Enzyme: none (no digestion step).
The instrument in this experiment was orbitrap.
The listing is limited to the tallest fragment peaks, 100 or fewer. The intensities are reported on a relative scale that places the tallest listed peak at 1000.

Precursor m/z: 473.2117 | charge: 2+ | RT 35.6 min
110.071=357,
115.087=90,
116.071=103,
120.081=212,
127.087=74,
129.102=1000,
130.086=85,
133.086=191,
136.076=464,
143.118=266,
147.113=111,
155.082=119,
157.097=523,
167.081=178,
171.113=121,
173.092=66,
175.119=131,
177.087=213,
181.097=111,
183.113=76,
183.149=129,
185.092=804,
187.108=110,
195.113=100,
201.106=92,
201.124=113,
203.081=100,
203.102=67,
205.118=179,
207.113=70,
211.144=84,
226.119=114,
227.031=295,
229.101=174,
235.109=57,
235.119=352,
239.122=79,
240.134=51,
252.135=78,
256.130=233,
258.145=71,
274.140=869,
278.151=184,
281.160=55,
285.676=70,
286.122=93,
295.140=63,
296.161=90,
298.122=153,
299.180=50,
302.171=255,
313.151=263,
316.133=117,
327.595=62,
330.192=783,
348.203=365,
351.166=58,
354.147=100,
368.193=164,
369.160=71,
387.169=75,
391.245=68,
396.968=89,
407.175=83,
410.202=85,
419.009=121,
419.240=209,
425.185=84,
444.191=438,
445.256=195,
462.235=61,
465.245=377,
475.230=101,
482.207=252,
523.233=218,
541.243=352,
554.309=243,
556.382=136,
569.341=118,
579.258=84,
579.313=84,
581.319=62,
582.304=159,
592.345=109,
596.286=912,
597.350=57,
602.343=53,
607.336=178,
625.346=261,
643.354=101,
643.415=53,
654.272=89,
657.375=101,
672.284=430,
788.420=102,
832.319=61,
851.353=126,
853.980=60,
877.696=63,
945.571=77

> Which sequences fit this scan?
MPSAGPMPSA
ID confidence: secure

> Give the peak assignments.
177.087 is y2; 274.140 is y3; 229.101 is b2; 316.133 is b3; 387.169 is b4; 444.191 is b5; 541.243 is b6; 672.284 is b7; 256.130 is y3-H2O; 298.122 is b3-H2O; 369.160 is b4-H2O; 523.233 is b6-H2O; 654.272 is b7-H2O; 201.106 is a2

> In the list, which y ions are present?
y2 and y3.